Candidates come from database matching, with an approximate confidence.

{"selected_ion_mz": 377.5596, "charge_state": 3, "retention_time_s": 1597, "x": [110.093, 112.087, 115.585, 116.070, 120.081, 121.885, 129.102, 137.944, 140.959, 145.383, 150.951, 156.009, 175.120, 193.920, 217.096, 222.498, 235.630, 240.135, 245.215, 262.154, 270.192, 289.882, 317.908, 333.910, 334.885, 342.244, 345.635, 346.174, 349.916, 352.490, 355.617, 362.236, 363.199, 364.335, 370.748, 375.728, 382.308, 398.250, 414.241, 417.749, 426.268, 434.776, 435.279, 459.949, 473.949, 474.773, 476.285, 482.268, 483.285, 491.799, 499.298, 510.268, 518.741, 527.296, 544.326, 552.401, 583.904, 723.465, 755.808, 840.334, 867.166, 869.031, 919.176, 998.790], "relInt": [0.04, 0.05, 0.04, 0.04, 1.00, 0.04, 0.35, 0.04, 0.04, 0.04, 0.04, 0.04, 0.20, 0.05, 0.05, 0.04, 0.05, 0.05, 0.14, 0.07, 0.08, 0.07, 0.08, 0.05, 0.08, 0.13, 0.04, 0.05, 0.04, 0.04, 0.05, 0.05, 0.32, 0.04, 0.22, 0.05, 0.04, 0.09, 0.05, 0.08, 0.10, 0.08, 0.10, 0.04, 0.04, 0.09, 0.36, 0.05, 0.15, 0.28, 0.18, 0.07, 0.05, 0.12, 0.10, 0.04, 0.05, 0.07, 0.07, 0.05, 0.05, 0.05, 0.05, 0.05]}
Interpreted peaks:
175.120: y1
262.154: y2
363.199: y3
476.285: y4
270.192: b2
398.250: b3
527.296: b4
346.174: y3-NH3
510.268: b4-NH3
499.298: a4
112.087: immonium R-NH3
Assignment: RLQEKLTSR (99%)
Modifications: none | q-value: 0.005 | Organism: Homo sapiens | Residues the ladder does not order: R1-L2

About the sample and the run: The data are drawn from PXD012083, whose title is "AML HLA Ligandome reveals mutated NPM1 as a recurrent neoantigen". Sample species: Homo sapiens. Sample details: material: peripheral blood mononuclear cells; clinical group: acute myeloid leukemia; extract: HLA-bound peptides (immunoprecipitation). The samples were not digested with a protease. Precursors were fragmented using HCD.